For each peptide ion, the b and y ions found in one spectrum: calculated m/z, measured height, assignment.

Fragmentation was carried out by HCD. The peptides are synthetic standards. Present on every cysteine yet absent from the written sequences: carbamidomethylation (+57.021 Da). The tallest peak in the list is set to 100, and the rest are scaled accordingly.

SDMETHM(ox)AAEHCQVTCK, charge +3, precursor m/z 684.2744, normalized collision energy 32
147.113	36	y1
203.066	50	b2
307.143	50	y2
334.107	19	b3
398.178	5	y6++
408.191	57	y3
463.149	17	b4
466.707	42	y7++
507.260	20	y4
564.197	6	b5
566.747	9	y9++
602.266	23	y10++
628.737	13	b11++
635.318	19	y5
675.784	38	y11++
701.256	10	b6
708.753	16	b12++
744.313	40	y12++
772.782	15	b13++
794.837	41	y13++
795.349	100	y6
822.316	16	b14++
859.358	32	y14++
872.840	6	b15++
919.328	10	b8
924.878	23	y15++
932.408	24	y7
982.392	8	y16++
990.366	12	b9
1061.450	14	y8
1119.408	16	b10
1132.487	7	y9
1203.525	16	y10
1350.560	5	y11

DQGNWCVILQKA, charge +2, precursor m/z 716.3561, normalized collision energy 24
218.150	77	y2
244.093	67	b2
301.114	14	b3
346.208	40	y3
415.157	21	b4
459.293	100	y4
509.281	5	y8++
572.377	49	y5
594.813	5	y10++
601.237	23	b5
658.843	5	y11++
671.445	19	y6
671.832	2	b11++
761.267	7	b6
831.476	51	y7
860.336	16	b7
973.420	28	b8
1017.555	33	y8
1086.504	14	b9
1131.598	9	y9
1188.619	51	y10
1214.562	9	b10

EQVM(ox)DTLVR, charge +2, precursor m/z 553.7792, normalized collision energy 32
175.119	42	y1
258.108	36	b2
274.187	24	y2
357.177	5	b3
375.694	13	y6++
387.271	28	y3
425.229	33	y7++
488.319	50	y4
603.346	100	y5
750.381	87	y6
849.450	57	y7

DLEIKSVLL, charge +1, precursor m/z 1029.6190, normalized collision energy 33
229.118	35	b2
245.186	2	y2
358.161	100	b3
471.245	19	b4
559.381	15	y5
599.340	4	b5
672.465	4	y6
686.372	22	b6
785.440	9	b7
898.524	5	b8

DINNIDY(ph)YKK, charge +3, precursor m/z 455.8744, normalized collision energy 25
147.113	7	y1
229.118	18	b2
275.208	3	y2
341.154	5	y4++
343.161	3	b3
398.667	7	y5++
438.271	4	y3
455.210	10	y6++
457.204	5	b4
512.231	19	y7++
569.252	100	y8++
625.794	3	y9++
681.301	11	y4
796.328	47	y5
909.412	22	y6
1023.455	2	y7

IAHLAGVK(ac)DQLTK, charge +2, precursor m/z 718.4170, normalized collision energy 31
147.113	12	y1
185.128	2	b2
248.160	15	y2
322.187	100	b3
361.245	7	y3
435.271	23	b4
489.303	16	y4
506.309	17	b5
563.330	6	b6
604.330	11	y5
626.356	68	y11++
661.875	16	y12++
662.398	11	b7
774.436	13	y6
832.504	5	b8
873.504	7	y7
930.525	51	y8
947.531	8	b9
1001.563	95	y9
1075.589	8	b10
1114.647	51	y10
1188.674	6	b11
1251.706	5	y11
1289.721	2	b12

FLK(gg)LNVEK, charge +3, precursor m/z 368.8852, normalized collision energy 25
147.113	55	y1
188.116	10	y3++
245.137	4	y4++
252.152	19	b3++
261.160	54	b2
276.155	60	y2
301.679	4	y5++
308.694	3	b4++
375.224	80	y3
422.748	65	y6++
479.290	44	y7++
489.267	100	y4
503.298	41	b3
602.351	81	y5
616.382	15	b4
829.493	3	b6
844.489	9	y6

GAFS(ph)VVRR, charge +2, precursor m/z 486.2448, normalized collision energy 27
129.066	27	b2
175.119	100	y1
265.182	69	y4++
276.134	10	b3
331.220	17	y2
348.681	42	y5++
422.215	27	y6++
430.288	33	y3
457.734	28	y7++
529.357	37	y4
696.355	26	y5
797.371	23	b7
843.424	15	y6

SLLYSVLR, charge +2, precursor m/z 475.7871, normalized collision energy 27
175.119	4	y1
201.123	64	b2
288.203	3	y2
314.207	17	b3
375.729	5	y6++
387.271	5	y3
474.303	50	y4
637.367	99	y5
750.451	100	y6

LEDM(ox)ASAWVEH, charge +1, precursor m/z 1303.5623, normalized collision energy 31
156.077	64	y1
243.134	11	b2
285.119	39	y2
358.161	15	b3
384.188	65	y3
505.196	10	b4
570.267	100	y4
576.233	14	b5
641.304	33	y5
728.336	45	y6
734.303	25	b7
799.373	19	y7
920.382	27	b8

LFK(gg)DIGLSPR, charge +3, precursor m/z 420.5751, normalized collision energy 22
136.589	1	y2++
175.119	3	y1
180.106	5	y3++
236.648	7	y4++
261.160	12	b2
265.158	4	y5++
272.172	22	y2
309.666	5	b4++
321.700	3	y6++
359.204	93	y3
366.208	4	b5++
394.719	4	b6++
451.261	2	b7++
472.288	37	y4
494.777	1	b8++
500.283	34	y8++
503.298	3	b3
529.309	100	y5
573.817	30	y9++
618.325	22	b4
642.393	6	y6
731.409	10	b5
757.420	4	y7
788.430	23	b6
901.514	2	b7

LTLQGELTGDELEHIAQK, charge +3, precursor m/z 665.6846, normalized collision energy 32
147.113	42	y1
215.139	100	b2
275.171	15	y2
346.208	45	y3
456.282	6	b4
459.293	14	y4
513.303	6	b5
570.288	15	y10++
596.352	32	y5
620.812	52	y11++
642.346	7	b6
677.354	32	y12++
725.394	29	y6
741.875	9	y13++
770.386	77	y14++
825.423	26	b15++
834.415	19	y15++
838.478	21	y7
941.481	13	y17++
967.521	18	y8
1082.548	10	y9
1139.569	49	y10
1240.617	42	y11
1353.701	14	y12
1539.765	16	y14

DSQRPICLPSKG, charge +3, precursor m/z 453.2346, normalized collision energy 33
194.613	13	y4++
203.066	14	b2
204.134	37	y2
244.117	2	b4++
251.155	3	y5++
291.166	21	y3
292.643	6	b5++
349.185	4	b6++
388.219	100	y4
429.200	7	b7++
436.239	3	y8++
487.226	14	b4
501.303	16	y5
514.289	12	y9++
578.319	20	y10++
584.279	3	b5
621.835	5	y11++
661.334	7	y6
697.363	18	b6
857.393	11	b7
970.477	2	b8